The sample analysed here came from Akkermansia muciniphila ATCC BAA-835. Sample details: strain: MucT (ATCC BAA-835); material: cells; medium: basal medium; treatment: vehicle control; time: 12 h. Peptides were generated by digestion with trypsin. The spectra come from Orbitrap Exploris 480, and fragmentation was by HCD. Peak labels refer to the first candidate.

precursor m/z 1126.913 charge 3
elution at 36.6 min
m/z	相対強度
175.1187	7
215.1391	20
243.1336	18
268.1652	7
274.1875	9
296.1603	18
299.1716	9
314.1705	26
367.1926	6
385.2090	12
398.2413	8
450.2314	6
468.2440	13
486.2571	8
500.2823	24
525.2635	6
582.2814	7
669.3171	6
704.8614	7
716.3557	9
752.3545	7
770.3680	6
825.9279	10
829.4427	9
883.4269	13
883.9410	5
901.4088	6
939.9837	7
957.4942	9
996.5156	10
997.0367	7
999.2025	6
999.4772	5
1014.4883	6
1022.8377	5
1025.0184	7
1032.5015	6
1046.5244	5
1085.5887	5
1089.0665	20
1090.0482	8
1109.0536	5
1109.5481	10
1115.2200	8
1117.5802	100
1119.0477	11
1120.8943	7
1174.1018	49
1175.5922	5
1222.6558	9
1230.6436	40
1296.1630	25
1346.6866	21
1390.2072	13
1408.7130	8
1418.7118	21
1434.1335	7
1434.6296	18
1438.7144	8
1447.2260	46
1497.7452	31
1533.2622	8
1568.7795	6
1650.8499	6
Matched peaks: 175.1187 y1 +R; 274.1875 y2 +V; 500.2823 y4 +PE; 716.3557 y6 +SE; 829.4427 y7 +L; 957.4942 y8 +Q; 1085.5887 y9 +K; 1222.6558 y10 +H; 1408.7130 y12 +GE; 704.8614 y12++; 1650.8499 y14 +LE; 825.9279 y14++; 883.4269 y15++ +D; 939.9837 y16++ +L; 996.5156 y17++ +I; 1089.0665 y19++ +GQ; 1117.5802 y20++ +G; 1174.1018 y21++ +I; 1230.6436 y22++ +L; 1296.1630 y23++ +M; 1346.6866 y24++ +T; 1390.2072 y25++ +S; 1418.7118 y26++ +G; 1447.2260 y27++ +G; 1497.7452 y28++ +T; 1533.2622 y29++ +A; 1568.7795 y30++ +A; 243.1336 b2 +EL; 314.1705 b3 +A; 385.2090 b4 +A; 486.2571 b5 +T; 1032.5015 b11; 1109.0536 y20-NH3++; 1438.7144 y27-NH3++; 296.1603 b3-H2O; 367.1926 b4-H2O; 468.2440 b5-H2O; 525.2635 b6-H2O; 582.2814 b7-H2O; 669.3171 b8-H2O; 770.3680 b9-H2O; 901.4088 b10-H2O; 1014.4883 b11-H2O; 215.1391 a2; 1120.8943 prec-H2O+++; 299.1716 int. GQI; 1109.5481 y20-NH3++ iso1
Top hit: ELAATGGSTMLIGGQILDLEGEHKQLSEPEVR
Probability: 0.99
Mods: none; Molecular formula: C144H240N40O51S; Intensity explained: 85%; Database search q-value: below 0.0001; Source protein: Polyprenyl synthetase (Amuc_1264, B2URK4); Position in protein: 145-176